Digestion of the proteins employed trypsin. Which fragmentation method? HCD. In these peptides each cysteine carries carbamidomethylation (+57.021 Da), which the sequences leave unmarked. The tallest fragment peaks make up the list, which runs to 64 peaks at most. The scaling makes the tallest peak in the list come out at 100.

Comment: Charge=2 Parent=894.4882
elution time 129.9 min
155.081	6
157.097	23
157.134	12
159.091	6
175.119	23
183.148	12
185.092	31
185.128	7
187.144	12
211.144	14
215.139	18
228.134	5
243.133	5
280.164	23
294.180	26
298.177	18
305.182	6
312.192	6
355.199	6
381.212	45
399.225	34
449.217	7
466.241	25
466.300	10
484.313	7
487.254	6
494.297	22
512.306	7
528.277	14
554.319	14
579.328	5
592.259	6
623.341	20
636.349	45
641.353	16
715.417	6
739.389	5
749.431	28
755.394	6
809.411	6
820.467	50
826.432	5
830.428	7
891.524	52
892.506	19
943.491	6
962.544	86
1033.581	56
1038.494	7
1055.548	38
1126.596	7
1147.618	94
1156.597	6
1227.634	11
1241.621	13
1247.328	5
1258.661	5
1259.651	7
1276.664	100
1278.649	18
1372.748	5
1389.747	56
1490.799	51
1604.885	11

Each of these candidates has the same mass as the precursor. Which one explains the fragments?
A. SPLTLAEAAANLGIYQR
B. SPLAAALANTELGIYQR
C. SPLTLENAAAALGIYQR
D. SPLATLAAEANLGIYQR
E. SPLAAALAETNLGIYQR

The answer is SPLTLENAAAALGIYQR, option C.

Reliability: confident, 99%
Identified fragments: y_1 175.119 | y_3 466.241 | y_4 579.328 | y_5 636.349 | y_6 749.431 | y_7 820.467 | y_9 962.544 | y_10 1033.581 | y_11 1147.618 | y_12 1276.664 | y_13 1389.747 | y_14 1490.799 | b_2 185.092 | b_3 298.177 | b_4 399.225 | b_5 512.306 | b_6 641.353 | b_7 755.394 | b_8 826.432 | y_3-NH3 449.217 | y_12-H2O 1258.661 | b_3-H2O 280.164 | b_4-H2O 381.212 | b_5-H2O 494.297 | b_6-H2O 623.341 | b_8-NH3 809.411 | a_2 157.097 | a_5 484.313 | internal AL-CO 157.134 | internal PL-CO 183.148 | internal AL 185.128 | internal LT-CO 187.144 | internal PL 211.144 | internal LT 215.139 | internal LE 243.133 | internal PLT-H2O 294.180 | internal PLT 312.192 | internal PLTLE 554.319